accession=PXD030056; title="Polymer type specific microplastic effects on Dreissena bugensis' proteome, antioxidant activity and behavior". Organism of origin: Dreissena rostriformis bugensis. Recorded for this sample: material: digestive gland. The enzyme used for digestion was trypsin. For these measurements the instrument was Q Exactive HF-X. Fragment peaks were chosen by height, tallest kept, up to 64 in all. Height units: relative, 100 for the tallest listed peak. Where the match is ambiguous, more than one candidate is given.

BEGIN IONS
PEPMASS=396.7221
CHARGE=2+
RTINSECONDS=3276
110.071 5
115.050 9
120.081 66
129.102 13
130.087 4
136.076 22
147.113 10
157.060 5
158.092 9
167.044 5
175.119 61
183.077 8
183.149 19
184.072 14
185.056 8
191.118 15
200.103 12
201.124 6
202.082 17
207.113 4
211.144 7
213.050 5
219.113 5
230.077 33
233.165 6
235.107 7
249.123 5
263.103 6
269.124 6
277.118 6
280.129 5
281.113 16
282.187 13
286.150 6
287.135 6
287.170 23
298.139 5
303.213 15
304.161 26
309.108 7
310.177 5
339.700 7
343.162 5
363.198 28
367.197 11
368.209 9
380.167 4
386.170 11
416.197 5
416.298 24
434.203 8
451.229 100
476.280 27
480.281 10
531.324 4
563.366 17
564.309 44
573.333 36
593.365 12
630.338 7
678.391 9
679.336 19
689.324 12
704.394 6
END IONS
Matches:
#1 GGDFLKR (prob. 99%)
Modifications: none
Molecular formula: C35H57N11O10
Calculated mass: 791.4290 Da
Mass error: +0.8 ppm
Intensity explained: 31%
Cleavages seen: 6 of 6
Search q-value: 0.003
Protein: Aspartate aminotransferase (DPMN_173417, A0A9D4E5F0)
Protein positions: 141-147
Neutral mass: 791.430 Da
Annotation: 115.050 b2, 120.081 imm(F), 158.092 y1-NH3, 175.119 y1, 202.082 a3, 230.077 b3, 282.187 y4++, 303.213 y2, 339.700 y5++, 368.209 y6++, 416.298 y3, 563.366 y4, 678.391 y5